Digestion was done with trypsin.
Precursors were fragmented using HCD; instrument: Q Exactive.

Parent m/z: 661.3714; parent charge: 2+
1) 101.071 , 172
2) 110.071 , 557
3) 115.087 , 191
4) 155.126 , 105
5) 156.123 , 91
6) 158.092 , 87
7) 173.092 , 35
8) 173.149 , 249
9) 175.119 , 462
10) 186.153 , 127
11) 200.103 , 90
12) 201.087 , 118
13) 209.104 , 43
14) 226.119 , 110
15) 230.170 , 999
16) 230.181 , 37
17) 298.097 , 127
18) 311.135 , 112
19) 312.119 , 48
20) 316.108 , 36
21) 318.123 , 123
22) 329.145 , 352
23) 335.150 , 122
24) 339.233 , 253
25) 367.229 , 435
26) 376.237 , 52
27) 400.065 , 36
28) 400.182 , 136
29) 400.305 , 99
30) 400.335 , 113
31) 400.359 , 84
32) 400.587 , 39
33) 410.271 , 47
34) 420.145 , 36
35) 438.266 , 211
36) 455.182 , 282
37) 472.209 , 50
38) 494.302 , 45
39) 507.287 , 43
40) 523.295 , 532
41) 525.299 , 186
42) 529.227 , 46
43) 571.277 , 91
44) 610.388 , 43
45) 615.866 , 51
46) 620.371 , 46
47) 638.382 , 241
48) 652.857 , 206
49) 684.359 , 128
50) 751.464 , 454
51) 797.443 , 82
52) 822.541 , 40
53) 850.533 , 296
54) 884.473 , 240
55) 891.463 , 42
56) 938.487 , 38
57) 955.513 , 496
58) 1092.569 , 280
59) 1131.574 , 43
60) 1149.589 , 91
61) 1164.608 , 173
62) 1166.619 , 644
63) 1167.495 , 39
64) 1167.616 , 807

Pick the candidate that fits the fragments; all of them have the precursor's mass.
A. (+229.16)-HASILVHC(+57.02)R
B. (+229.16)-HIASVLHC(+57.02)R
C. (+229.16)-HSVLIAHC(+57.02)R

(+229.16)-HASILVHC(+57.02)R, choice A.

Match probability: 99%
Fragment assignments:
y1	175.119
y2	335.150
y3	472.209
y4	571.277
y5	684.359
y6	797.443
y7	884.473
y8	955.513
b1	367.229
b2	438.266
b3	525.299
b4	638.382
b5	751.464
b5^2	376.237
b6	850.533
b7^2	494.302
y1-NH3	158.092
y2-NH3	318.123
y3-NH3	455.182
y8-NH3	938.487
b3-H2O	507.287
b4-H2O	620.371
a1	339.233
a2	410.271
a4	610.388
a6	822.541
p-NH3^2	652.857
int(HC(+57.02))	298.097
imm H	110.071
whole tag	230.170